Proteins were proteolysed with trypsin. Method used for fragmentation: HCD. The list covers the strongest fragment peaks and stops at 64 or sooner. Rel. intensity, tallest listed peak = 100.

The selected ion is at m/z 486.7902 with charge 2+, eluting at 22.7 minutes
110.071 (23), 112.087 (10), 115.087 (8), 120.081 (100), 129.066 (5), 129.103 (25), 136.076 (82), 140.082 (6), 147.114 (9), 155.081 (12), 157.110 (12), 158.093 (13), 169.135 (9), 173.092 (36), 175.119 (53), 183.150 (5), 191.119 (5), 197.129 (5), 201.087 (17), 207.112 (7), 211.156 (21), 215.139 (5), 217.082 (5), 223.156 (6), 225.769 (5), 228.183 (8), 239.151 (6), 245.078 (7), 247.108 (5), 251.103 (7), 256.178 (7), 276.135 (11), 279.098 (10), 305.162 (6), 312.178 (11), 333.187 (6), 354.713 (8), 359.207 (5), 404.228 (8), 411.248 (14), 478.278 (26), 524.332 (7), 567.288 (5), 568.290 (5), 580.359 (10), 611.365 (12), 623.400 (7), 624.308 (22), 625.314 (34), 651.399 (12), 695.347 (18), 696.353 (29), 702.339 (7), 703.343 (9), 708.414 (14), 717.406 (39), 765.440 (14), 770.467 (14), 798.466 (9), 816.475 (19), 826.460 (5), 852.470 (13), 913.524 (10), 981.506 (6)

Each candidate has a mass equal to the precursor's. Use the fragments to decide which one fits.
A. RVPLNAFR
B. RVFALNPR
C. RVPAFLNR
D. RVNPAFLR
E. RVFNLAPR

(A)
b and y ions with a match: 8 for A, 6 for B, 6 for C, 6 for D and 6 for E.

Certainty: very strong
Fragment annotation: 112.087 -> imm(R-17), 120.081 -> imm(F), 157.110 -> y1-18, 158.093 -> y1-17, 175.119 -> y1, 228.183 -> a2, 239.151 -> b2-17, 256.178 -> b2, 305.162 -> y2-17, 359.207 -> y6(2+), 478.278 -> parent-17(2+), 580.359 -> b5, 623.400 -> a6, 651.399 -> b6, 717.406 -> y6, 770.467 -> a7, 798.466 -> b7, 816.475 -> y7
Likely also present: AEYDESGPSIVHR/3 at m/z 487.23, with 201.087 -> b2, 312.178 -> y2, 411.248 -> y3, 524.332 -> y4, 611.365 -> y5, 708.414 -> y6, 765.440 -> y7, 852.470 -> y8